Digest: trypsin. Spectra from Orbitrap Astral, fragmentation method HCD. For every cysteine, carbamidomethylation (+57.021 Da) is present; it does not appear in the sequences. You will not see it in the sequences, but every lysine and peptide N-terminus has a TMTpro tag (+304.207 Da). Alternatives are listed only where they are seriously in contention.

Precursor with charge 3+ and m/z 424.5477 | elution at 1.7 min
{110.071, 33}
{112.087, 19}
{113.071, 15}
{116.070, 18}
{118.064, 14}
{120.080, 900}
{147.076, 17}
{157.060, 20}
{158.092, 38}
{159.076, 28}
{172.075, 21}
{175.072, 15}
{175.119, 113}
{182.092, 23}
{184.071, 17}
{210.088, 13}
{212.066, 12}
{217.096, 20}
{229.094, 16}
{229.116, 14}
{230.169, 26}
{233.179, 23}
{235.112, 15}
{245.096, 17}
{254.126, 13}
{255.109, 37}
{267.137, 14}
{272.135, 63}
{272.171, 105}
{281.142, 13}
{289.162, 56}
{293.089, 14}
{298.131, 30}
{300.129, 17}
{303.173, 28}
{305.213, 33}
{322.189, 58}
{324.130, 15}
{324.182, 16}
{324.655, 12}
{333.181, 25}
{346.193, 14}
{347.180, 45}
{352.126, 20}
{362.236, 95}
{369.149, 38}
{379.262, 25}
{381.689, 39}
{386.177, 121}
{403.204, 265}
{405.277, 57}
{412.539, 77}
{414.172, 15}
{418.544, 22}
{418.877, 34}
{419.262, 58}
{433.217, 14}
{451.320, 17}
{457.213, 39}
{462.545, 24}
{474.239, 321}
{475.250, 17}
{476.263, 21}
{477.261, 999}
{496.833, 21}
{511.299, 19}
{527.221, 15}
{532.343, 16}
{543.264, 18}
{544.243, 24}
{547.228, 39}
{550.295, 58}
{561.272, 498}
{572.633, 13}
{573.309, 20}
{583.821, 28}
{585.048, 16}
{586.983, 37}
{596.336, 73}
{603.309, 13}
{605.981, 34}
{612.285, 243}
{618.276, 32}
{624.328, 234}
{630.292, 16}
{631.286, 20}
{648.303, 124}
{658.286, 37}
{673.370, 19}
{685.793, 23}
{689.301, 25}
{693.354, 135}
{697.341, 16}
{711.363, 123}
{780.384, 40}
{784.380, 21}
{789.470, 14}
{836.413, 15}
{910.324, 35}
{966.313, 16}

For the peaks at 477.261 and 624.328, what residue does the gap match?
Difference 147.067, in line with phenylalanine (F) (residue mass 147.068).

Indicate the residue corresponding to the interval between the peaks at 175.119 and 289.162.
The observed gap, 114.043, agrees with the residue mass of asparagine (N), 114.043.

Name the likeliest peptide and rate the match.
GDFSSANNR (99%)

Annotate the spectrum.
112.087 is imm R-NH3; 120.080 is imm F; 147.076 is int SS-CO; 157.060 is int SS-H2O; 158.092 is y1-NH3; 159.076 is int SA; 175.072 is int SS; 175.119 is y1; 229.094 is int NN; 272.135 is y2-NH3; 281.142 is y5++; 289.162 is y2; 300.129 is int ANN; 305.213 is cleaved tag; 324.655 is y6++; 362.236 is b1; 386.177 is y3-NH3; 403.204 is y3; 418.544 is precursor-H2O+++; 418.877 is precursor-NH3+++; 457.213 is y4-NH3; 474.239 is y4; 477.261 is b2; 543.264 is y5-H2O; 544.243 is y5-NH3; 561.272 is y5; 596.336 is a3; 624.328 is b3; 630.292 is y6-H2O; 631.286 is y6-NH3; 648.303 is y6; 693.354 is b4-H2O; 711.363 is b4; 780.384 is b5-H2O